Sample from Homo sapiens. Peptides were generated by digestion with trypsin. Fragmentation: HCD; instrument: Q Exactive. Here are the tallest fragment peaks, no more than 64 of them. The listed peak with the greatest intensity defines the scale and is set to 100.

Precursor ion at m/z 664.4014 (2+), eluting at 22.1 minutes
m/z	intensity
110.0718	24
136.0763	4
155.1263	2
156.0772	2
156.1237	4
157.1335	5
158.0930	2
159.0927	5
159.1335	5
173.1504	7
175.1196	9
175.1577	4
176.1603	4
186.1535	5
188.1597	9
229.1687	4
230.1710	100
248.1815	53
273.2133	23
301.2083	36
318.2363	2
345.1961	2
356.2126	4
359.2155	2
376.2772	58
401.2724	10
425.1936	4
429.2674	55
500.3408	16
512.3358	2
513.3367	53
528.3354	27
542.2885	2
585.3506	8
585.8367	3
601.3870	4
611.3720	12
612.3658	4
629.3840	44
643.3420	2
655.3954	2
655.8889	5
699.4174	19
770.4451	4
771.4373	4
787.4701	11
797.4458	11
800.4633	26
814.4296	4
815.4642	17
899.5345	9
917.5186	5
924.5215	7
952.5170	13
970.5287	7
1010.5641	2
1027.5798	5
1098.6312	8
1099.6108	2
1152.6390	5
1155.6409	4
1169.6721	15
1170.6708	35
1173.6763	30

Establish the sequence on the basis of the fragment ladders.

Precursor neutral mass is 1326.788 Da (m/z 664.4014, charge state 2+).

For the y series, read from the C-terminus and start from water plus a proton (19.018):
y1 376.2772: +357.2594 = K(+229.16)
y2 513.3367: +137.0595 = H
y3 699.4174: +186.0807 = W
y4 800.4633: +101.0459 = T
y5 899.5345: +99.0712 = V
Gap between the last y ion and the whole peptide (MH+): 428.26 = possibly A + Q, after taking off the terminal +229.16 (order not shown)

b series (read from the N-terminus; start 1.007, a proton):
b1 301.2083: +300.2010 = A with the terminal +229.16
b2 429.2674: +128.0591 = Q
b3 528.3354: +99.0680 = V
b4 629.3840: +101.0486 = T
b5 815.4642: +186.0802 = W
b6 952.5170: +137.0528 = H
MH+ - H2O - last b ion: 357.27 = K(+229.16)

The sequence assigned to this spectrum is [TMT6plex]-AQVTWHK[TMT6plex], and its computed mass is 1326.781 Da.

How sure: 0.99
What each peak is: 230.1710 -> tag ion, 376.2772 -> y1, 429.2674 -> b2, 513.3367 -> y2, 629.3840 -> b4, 301.2083 -> b1, 528.3354 -> b3, 800.4633 -> y4, 110.0718 -> Imm-H, 273.2133 -> a1, 699.4174 -> y3, 815.4642 -> b5, 500.3408 -> a3, 952.5170 -> b6, 611.3720 -> b4-H2O, 797.4458 -> b5-H2O, 787.4701 -> a5, 401.2724 -> a2, 899.5345 -> y5, 655.8889 -> parent-NH3++, 159.0927 -> Imm-W, 601.3870 -> a4, 425.1936 -> internal TWH, 655.3954 -> parent-H2O++, 1010.5641 -> y6-NH3